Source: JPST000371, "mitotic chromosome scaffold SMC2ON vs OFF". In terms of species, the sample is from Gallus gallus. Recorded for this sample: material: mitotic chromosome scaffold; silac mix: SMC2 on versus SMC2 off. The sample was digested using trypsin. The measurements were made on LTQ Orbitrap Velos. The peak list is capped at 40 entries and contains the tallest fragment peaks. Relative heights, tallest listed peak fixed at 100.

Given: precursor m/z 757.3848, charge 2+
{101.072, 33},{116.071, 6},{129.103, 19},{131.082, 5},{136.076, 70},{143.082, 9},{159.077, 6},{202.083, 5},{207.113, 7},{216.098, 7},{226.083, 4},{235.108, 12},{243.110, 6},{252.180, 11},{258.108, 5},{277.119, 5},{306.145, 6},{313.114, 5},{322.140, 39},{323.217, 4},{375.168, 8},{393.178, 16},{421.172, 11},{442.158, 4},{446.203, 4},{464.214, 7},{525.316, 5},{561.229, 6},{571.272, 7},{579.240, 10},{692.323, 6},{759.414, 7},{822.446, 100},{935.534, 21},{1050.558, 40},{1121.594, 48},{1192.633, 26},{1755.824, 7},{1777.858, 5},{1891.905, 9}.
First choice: SAYAADLPAETTAPK(+8.01)
Confidence in the match: 99%
Modifications: a heavy SILAC label on K15
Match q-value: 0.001
Observed mass: 1512.755 Da
Annotated peaks: 822.446 is y8 | 136.076 is imm(Y) | 1121.594 is y11 | 1050.558 is y10 | 322.140 is b3 | 1192.633 is y12 | 935.534 is y9 | 393.178 is b4 | 235.108 is internal AY | 252.180 is y2 | 421.172 is internal YAAD | 579.240 is b6 | 143.082 is internal AA | 375.168 is b4-H2O | 207.113 is internal AY-CO | 464.214 is b5 | 571.272 is internal PAETTA | 692.323 is b7 | 306.145 is internal AYA | 561.229 is b6-H2O | 159.077 is b2 | 131.082 is a2 | 525.316 is y5 | 258.108 is internal AAD | 323.217 is y3 | 446.203 is b5-H2O